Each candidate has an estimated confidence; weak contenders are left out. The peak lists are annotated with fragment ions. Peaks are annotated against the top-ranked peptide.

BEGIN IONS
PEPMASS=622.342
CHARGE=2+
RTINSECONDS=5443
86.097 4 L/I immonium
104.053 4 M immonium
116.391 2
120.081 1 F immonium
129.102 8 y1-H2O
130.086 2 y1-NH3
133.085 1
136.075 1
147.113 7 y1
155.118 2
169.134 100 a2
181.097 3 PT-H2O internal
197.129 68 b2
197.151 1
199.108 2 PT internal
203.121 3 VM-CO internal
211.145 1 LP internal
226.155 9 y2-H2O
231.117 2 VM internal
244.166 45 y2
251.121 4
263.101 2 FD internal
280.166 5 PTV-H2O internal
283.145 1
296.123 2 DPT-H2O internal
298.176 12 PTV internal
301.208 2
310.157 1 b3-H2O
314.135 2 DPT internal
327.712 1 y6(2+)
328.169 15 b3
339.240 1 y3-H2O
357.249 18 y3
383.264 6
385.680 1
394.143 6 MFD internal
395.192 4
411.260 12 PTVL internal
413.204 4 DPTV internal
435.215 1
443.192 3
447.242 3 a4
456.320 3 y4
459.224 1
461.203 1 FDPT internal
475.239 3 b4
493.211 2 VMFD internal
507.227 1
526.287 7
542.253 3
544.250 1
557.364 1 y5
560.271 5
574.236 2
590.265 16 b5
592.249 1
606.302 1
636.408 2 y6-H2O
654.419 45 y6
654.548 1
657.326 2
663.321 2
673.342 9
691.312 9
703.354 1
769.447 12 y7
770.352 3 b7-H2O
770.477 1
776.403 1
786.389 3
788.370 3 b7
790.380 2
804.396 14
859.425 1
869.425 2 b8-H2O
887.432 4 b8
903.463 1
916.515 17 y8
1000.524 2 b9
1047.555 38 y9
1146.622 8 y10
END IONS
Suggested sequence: PVMFDPTVLPK
Certainty: 99%
Mods: none; Formula: C59H94N12O15S; Monoisotopic mass: 1242.6682 Da; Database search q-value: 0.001; Taxon: Segatella baroniae; Observed mass: 1242.669 Da; Peptide ends: one end was not made by the enzyme; Order not shown by the fragments: none

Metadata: Organism: Segatella baroniae B14. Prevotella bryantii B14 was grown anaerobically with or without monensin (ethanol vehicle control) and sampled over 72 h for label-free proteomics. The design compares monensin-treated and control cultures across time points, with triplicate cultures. Recorded for this sample: strain: B14; material: cells; medium: M2-B. Proteolysis: trypsin. The peptide ions were fragmented by HCD; the mass spectrometer was Q Exactive HF.